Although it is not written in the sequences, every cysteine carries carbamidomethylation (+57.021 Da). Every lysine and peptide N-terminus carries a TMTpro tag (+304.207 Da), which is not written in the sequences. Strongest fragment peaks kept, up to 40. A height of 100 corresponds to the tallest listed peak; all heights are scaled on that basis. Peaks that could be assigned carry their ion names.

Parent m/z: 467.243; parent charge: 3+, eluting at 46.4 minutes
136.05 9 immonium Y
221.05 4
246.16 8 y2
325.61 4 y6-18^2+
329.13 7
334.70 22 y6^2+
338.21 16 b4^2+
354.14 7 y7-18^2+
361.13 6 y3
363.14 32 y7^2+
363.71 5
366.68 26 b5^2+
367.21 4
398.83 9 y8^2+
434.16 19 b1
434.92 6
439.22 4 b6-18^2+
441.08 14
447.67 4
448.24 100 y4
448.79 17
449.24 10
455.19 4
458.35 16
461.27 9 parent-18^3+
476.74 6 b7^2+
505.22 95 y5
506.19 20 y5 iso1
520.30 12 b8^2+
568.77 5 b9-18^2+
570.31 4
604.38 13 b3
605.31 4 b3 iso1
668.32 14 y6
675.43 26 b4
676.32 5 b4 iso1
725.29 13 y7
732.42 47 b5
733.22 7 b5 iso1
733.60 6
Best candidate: ELGAGYGSDAR
How sure: confident
PTMs: only the fixed ones | Molecular formula: C53[13C]7H95N15[15N]2O21 | Calculated monoisotopic mass: 1398.7064 Da | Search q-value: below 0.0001 | From protein: Zinc carboxypeptidase (KY5_5133c, A0A291QEK4) | Protein positions: 203-213 | Residues whose order the peaks leave open: L2-G3, A10-R11

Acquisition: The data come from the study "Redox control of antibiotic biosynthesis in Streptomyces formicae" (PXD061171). The origin of the sample is Streptomyces formicae. Sample details: material: whole-cell biomass; medium: SFM agar; time: 5 days growth. Digestion enzyme: trypsin. Note that the data were acquired on Orbitrap Eclipse with CID fragmentation. Expect fragment mass errors of up to 0.5 m/z.